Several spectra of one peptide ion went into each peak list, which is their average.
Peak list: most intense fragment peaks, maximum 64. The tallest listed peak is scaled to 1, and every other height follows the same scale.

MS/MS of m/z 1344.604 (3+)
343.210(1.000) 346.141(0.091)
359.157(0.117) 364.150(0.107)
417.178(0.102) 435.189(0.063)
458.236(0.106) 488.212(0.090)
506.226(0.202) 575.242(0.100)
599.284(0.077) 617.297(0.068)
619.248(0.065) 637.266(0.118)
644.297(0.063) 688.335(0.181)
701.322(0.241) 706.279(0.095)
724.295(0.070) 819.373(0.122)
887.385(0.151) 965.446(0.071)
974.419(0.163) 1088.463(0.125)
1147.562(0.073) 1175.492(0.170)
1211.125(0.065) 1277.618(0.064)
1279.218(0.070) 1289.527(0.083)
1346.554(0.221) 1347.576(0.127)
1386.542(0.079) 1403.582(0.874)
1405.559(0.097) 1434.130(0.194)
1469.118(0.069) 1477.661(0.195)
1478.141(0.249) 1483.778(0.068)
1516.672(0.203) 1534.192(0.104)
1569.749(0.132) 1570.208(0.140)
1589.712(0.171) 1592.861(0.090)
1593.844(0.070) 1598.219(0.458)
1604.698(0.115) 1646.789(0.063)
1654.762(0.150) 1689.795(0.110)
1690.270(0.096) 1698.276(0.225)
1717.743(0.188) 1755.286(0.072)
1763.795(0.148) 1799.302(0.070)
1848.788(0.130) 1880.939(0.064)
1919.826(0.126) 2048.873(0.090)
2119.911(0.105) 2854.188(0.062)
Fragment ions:
343.210 y3
1403.582 y15
1598.219 y33++
1478.141 y30++ isotope
701.322 y7
1698.276 y35++
1346.554 y14
1516.672 y16
506.226 b5
1477.661 y30++
1434.130 y29++
1717.743 y18
1589.712 y33-NH3++
1175.492 y12
974.419 y10
887.385 y9
1654.762 y34++
1763.795 y36++
1848.788 y19
1347.576 y14 isotope
1919.826 y20
1088.463 y11
819.373 b8-H2O
637.266 b6
359.157 DTAA internal
364.150 b3
458.236 y4
2119.911 y22
1534.192 y31++
417.178 b4-H2O
706.279 b7-H2O
346.141 b3-H2O
2048.873 y21
488.212 b5-H2O
1289.527 y13
1386.542 y15-NH3
1755.286 y36-NH3++
965.446 b10
724.295 b7
1799.302 y37++
1469.118 y30-NH3++
619.248 b6-H2O
644.297 y6
435.189 b4
Suggested sequence: FDTAAMSIGALSPEAHEALAEAMNSIGGNSNSGEGGEDPAR
Assignment confidence: high, 99%
Lower-ranked matches: nothing close
PTMs: none; Chemical formula: C165H259N49O65S2; Intensity explained: 81%; Bonds covered: 26 of 40; Taxon: Escherichia coli; Stretches of unproven order: F1-T3, G9-A10, P13-L19, N24-S25, G33-E34, G36-E37, P39-R41

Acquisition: The sample derives from Escherichia coli. Tandem mass spectra were obtained by HCD.